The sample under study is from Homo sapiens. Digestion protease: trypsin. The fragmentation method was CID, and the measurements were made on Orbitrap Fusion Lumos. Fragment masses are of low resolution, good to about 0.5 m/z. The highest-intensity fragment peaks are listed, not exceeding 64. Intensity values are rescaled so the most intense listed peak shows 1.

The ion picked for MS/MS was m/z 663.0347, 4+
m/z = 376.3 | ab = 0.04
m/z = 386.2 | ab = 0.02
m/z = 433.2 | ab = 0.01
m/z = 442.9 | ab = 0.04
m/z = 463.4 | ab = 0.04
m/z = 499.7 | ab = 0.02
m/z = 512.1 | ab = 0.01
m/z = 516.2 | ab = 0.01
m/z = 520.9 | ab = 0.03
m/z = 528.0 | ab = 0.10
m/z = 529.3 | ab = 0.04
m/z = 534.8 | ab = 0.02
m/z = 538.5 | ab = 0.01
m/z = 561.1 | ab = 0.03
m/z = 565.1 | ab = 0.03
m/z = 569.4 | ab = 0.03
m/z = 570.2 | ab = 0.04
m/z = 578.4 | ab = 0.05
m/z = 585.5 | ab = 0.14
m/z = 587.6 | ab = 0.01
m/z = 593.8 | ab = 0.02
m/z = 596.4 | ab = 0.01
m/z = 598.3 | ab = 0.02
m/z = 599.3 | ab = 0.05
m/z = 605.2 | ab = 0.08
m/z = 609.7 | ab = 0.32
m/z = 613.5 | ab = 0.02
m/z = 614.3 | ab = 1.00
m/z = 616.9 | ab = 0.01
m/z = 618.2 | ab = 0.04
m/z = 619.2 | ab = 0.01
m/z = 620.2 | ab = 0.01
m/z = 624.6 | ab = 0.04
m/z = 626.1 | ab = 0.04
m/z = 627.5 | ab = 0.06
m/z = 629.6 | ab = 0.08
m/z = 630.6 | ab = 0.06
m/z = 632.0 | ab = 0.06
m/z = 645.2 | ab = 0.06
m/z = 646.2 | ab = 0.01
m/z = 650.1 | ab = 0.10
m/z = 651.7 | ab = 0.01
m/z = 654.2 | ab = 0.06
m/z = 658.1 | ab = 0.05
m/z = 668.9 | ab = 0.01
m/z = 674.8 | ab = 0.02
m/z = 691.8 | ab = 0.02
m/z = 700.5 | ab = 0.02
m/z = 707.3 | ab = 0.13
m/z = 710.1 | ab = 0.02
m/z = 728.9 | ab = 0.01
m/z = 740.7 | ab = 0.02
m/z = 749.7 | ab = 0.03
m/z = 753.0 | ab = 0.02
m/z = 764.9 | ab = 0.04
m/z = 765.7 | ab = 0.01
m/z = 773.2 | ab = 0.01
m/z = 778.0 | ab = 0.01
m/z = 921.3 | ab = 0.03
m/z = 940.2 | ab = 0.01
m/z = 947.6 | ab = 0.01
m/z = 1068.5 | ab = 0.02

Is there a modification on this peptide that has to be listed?
Yes, record a TMT 6/10/11-plex tag on the N-terminus, phosphorylation on S6, phosphorylation on T7 and a TMT 6/10/11-plex tag on K18.

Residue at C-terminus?
Lysine [K].

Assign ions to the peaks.
376.3 y1 +K[+229.1629], 442.9 y5^2+, 528.0 y7^2+ +GL, 585.5 y8^2+ +D, 650.1 y9^2+ +E, 707.3 y10^2+ +D, 764.9 y11^2+ +D, 529.3 b3 +[+229.1629]-IGE, 627.5 b9-H3PO4^2+

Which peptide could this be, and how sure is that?
[+229.1629]-IGEEDS[+79.9663]T[+79.9663]DDEDGLLEEHK[+229.1629]
Chance of being right: 0.99

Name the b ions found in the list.
b3.